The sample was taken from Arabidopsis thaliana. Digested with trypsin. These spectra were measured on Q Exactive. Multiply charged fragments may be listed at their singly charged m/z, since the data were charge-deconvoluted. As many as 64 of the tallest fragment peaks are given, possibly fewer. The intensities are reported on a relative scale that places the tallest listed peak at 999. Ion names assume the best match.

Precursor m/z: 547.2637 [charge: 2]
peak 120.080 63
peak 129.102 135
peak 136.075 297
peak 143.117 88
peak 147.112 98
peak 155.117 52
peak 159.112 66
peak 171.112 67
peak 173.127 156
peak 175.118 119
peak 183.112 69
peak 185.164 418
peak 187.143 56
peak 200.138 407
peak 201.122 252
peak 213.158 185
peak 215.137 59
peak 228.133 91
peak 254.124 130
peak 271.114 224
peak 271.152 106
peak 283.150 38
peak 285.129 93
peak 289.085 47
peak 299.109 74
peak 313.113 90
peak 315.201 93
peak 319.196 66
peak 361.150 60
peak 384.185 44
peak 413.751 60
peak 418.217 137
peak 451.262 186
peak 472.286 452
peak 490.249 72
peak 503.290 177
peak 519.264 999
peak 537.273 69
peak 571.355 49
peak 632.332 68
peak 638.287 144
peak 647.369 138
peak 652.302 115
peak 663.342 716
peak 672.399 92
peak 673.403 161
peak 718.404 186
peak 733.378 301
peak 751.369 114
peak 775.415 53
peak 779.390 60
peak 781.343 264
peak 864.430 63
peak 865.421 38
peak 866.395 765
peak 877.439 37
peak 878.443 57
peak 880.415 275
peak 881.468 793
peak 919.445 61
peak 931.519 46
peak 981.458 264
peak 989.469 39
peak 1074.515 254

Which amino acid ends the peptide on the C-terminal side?
Arginine, i.e. R.

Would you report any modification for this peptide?
None.

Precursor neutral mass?
Multiplying (m/z − 1.00728) by 2 gives a neutral mass of 1092.513 Da.

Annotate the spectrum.
136.075 [Imm-Y] | 175.118 [y1+] | 200.138 [a2+] | 228.133 [b2+] | 271.152 [y2-H2O+] | 638.287 [y5+] | 751.369 [y6+] | 866.395 [y7+]

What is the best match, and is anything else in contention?
NIDIADYNR [fairly confident, 90%]

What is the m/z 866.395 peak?
At m/z 866.395 the ion is y7+, which denotes the last 7 residues (DIADYNR), charge 1+.